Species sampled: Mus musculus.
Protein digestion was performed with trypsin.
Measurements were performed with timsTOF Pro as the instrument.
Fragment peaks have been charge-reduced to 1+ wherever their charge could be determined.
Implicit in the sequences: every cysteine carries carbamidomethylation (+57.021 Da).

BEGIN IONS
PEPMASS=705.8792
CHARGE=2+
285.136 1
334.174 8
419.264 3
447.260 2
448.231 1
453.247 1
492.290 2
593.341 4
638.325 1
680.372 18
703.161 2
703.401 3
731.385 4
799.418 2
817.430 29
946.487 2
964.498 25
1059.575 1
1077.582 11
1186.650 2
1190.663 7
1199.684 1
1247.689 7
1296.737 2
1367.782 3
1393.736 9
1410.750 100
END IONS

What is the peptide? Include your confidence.
1) YGLIFHSTFIGR: very strong, 99%

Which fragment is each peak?
285.136 -> internal-FH, 334.174 -> b3, 419.264 -> a4, 447.260 -> b4, 492.290 -> y4, 593.341 -> y5, 680.372 -> y6, 731.385 -> b6, 799.418 -> y7-H2O, 817.430 -> y7, 946.487 -> y8-H2O, 964.498 -> y8, 1059.575 -> y9-H2O, 1077.582 -> y9, 1190.663 -> y10, 1247.689 -> y11, 1410.750 -> precursor

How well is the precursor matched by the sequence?
The m/z calculates to 705.8801, so the error is -1.2 ppm.

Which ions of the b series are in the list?
b3, b4 and b6.